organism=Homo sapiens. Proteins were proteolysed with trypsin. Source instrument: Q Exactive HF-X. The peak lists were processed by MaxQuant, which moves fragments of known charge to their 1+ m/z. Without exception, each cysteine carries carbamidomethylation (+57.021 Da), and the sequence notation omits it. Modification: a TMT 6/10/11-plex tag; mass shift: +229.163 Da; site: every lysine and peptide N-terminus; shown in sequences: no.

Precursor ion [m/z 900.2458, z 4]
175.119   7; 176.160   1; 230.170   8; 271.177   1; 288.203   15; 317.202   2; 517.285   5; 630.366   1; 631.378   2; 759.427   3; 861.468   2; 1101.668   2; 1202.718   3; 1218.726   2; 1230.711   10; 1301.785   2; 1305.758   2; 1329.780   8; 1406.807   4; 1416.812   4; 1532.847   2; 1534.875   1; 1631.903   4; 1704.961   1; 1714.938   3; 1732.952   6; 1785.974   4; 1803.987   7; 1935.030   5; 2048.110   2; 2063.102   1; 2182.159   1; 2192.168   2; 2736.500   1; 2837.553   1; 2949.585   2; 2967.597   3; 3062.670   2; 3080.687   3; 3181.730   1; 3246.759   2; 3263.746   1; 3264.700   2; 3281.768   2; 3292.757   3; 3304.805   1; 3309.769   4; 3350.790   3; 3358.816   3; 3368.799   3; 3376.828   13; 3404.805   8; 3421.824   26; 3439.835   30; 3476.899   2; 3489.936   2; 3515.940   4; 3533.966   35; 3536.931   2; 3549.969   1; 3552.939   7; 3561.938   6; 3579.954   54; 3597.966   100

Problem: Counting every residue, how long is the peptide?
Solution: 26 residues in total.

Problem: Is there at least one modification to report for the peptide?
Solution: Yes, report oxidation on M14.

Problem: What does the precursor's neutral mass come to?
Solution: Multiplying (m/z − 1.00728) by 4 gives a neutral mass of 3596.954 Da.

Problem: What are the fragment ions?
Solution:
- 3597.966: parent
- 288.203: y2
- 1230.711: b7
- 230.170: whole tag
- 1329.780: b8
- 1803.987: b13
- 175.119: y1
- 1732.952: b12
- 517.285: b3
- 1631.903: b11
- 1406.807: y10
- 1416.812: b9
- 1785.974: b13-H2O
- 759.427: b10++
- 2967.597: b21
- 3080.687: b22
- 3292.757: b24-H2O
- 1714.938: b12-H2O
- 1202.718: a7
- 631.378: y5
- 1305.758: y9
- 861.468: y7
- 1101.668: b6
- 3246.759: b24-CH4SO
- 1532.847: y23-NH3++
- 1301.785: a8
- 3062.670: b22-H2O
- 2949.585: b21-H2O
- 317.202: b1
- 2192.168: b16
- 3281.768: y25
- 1218.726: y8
- 2063.102: y16-H2O
- 2182.159: y17
- 1704.961: a12
- 630.366: b4
- 3263.746: y25-H2O
- 1534.875: y11
- 3181.730: b23
- 2837.553: y21-NH3
- 271.177: y2-NH3

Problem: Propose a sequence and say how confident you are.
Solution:
1. SAELNKEVSTNTAM(+15.99)IQTSKTEITELR (confidence 99%)

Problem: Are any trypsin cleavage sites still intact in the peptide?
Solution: After K6 and K19; 2 in total.

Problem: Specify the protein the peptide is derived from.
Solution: Keratin, type I cytoskeletal 13 (KRT13, P13646), residues 300 to 325.